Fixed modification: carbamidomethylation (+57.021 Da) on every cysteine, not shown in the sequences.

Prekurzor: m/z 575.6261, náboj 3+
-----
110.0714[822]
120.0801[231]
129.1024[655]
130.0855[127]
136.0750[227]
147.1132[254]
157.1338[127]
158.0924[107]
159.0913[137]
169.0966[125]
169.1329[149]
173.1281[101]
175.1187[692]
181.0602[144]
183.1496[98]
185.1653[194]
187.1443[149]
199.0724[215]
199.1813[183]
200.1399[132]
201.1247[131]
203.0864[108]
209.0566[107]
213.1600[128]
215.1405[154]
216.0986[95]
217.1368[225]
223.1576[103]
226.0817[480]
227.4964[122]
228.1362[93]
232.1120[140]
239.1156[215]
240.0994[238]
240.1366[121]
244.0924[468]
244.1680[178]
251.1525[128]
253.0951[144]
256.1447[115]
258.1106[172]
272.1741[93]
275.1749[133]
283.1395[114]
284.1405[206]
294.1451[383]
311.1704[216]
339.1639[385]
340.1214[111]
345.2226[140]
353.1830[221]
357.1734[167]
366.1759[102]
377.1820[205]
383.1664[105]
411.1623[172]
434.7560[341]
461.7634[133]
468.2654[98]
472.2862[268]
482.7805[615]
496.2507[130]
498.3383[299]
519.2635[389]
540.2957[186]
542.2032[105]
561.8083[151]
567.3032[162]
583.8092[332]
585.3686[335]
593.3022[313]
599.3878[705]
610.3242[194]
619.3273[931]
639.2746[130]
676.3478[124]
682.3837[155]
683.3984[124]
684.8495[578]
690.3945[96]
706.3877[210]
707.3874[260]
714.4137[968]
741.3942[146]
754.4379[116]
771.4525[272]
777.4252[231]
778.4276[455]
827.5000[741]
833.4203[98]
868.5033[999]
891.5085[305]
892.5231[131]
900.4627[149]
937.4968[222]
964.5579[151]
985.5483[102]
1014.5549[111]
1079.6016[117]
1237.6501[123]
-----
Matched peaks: 110.0714 -> H immonium, 158.0924 -> y1-NH3, 175.1187 -> y1, 216.0986 -> a2, 226.0817 -> b2-H2O, 244.0924 -> b2, 339.1639 -> b3-H2O, 357.1734 -> b3, 366.1759 -> internal DHL, 411.1623 -> internal ASDH, 482.7805 -> y8(2+), 498.3383 -> y4, 540.2957 -> y9(2+), 583.8092 -> y10(2+), 599.3878 -> y5, 610.3242 -> y11-H2O(2+), 619.3273 -> y11(2+), 684.8495 -> y12(2+), 714.4137 -> y6, 741.3942 -> y13(2+), 827.5000 -> y7, 964.5579 -> y8, 1237.6501 -> y11
Peptide candidates:
* ENLMASDHLDTPLLR | confident, 99%
Molecular formula: C73H121N21O25S | Theoretical neutral mass: 1723.8563 Da | Protein match: Integrin beta (ITGB4, E1B864)

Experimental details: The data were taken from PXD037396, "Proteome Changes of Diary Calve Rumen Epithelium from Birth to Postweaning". The sample comes from Bos taurus. Sample conditions: strain: Holstein; material: rumen epithelium. The digesting enzyme was trypsin. MS instrument: Q Exactive HF | fragmentation: HCD.